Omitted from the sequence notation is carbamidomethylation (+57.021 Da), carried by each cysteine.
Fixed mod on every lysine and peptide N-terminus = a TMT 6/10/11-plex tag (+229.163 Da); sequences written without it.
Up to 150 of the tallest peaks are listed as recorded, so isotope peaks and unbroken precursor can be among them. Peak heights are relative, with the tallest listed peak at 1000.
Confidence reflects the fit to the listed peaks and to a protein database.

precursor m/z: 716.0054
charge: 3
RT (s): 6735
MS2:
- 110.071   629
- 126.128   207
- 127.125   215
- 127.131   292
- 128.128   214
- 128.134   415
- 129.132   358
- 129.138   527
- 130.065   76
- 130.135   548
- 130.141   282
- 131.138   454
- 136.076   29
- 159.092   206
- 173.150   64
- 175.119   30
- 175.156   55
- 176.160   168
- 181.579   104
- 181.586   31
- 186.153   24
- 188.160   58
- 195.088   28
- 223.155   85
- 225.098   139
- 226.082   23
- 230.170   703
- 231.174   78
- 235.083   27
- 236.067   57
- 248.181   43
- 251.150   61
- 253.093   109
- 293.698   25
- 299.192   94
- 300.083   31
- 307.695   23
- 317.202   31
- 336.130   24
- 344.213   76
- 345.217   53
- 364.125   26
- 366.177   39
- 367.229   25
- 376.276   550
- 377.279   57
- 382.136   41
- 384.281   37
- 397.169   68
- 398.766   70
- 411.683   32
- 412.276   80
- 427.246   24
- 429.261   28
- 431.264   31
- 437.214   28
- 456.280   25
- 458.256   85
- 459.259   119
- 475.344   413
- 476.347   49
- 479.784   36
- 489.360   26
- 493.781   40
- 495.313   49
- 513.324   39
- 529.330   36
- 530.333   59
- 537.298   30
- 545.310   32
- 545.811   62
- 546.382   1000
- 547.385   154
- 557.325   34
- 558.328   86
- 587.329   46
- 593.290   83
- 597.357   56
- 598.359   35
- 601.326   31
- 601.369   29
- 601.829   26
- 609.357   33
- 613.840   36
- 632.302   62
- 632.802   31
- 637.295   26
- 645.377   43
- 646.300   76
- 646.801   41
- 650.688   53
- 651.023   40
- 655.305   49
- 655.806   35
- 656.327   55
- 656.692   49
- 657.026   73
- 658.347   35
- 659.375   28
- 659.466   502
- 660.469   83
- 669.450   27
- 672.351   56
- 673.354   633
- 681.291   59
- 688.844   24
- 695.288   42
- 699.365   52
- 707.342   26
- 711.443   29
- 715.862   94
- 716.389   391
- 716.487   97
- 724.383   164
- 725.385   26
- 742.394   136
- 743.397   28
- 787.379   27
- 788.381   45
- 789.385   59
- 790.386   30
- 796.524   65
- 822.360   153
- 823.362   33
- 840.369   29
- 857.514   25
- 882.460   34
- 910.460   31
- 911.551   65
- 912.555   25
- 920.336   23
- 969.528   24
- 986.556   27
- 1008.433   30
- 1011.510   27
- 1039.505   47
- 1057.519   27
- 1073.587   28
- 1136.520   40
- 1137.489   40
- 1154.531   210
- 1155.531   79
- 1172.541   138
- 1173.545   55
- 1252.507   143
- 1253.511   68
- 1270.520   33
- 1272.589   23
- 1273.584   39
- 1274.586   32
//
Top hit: S(+79.97)LT(+79.97)NDWEDHLAVK [99%]
Modified residues: phosphorylation on S1 and phosphorylation on T3 | Formula: C83[13C]8H144N20[15N]2O33P2 | Source protein: Heat shock protein 90 (PF3D7_0708400, Q8IC05) | Residues: 334-346 | Measured neutral mass: 2144.994 Da
Marked peaks: y3 = 546.38; intact tag = 230.17; immonium H = 110.07; y1 = 376.28; tag reporter = 130.14; tag reporter = 129.14; y4 = 659.47; tag reporter = 131.14; tag reporter = 128.13; y2 = 475.34; tag reporter = 129.13; tag reporter = 127.13; tag reporter = 130.14; tag reporter = 127.13; tag reporter = 128.13; tag reporter = 126.13; immonium W = 159.09; y3+i = 547.39; b5-98 = 822.36; b8-98 = 1252.51; int(DH-28) = 225.10; int(DH) = 253.09; int(HL-28) = 223.16; b3-98 = 593.29; y4+i = 660.47; b2-98 = 412.28; intact tag+i = 231.17; y5^2 = 398.77; b8-98+i = 1253.51; b1 = 397.17; y5 = 796.52; y6 = 911.55; int(HL) = 251.15; y1+i = 377.28; y2+i = 476.35; b9-98^2 = 695.29; int(EDH) = 382.14; b7-98 = 1137.49; int(DHL) = 366.18; y8^2 = 613.84; b5-98+i = 823.36; b6-98 = 1008.43; int(DHLA) = 437.21; int(EDH-18) = 364.13; y6+i = 912.56; y6^2 = 456.28; b5 = 920.34

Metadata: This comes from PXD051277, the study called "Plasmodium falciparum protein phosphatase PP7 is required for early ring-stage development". Derived from Plasmodium falciparum 3D7. Recorded for this sample: strain: 3D7 DiCre PP7-HA:loxP; material: schizonts (saponin-lysed parasite pellet); medium: RPMI 1640 with Albumax II in human erythrocytes; extract: SMOAC phosphopeptide enrichment, basic reversed-phase fractionation; tmt channels: vehicle (DMSO) vs rapamycin-induced PP7 disruption, 5 each; fraction: fraction 4. Digest: trypsin. Acquisition: HCD on Orbitrap Eclipse.